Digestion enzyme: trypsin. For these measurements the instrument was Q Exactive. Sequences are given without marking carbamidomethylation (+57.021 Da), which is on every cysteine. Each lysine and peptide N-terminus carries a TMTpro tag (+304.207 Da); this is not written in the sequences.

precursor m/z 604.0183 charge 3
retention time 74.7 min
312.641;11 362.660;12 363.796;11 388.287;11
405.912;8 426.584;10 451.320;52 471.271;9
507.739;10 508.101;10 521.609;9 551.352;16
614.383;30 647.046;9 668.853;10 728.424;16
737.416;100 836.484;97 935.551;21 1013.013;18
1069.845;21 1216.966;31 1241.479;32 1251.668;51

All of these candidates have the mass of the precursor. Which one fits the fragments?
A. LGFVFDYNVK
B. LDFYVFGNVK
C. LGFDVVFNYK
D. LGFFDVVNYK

The answer is LGFDVVFNYK, option C. The b and y ion matches total 1 for A, 1 for B, 6 for C and 3 for D.

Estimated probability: 99%
Marked peaks:
ion	m/z
b4	737.416
b5	836.484
y1	451.320
y2	614.383
b6	935.551
y3	728.424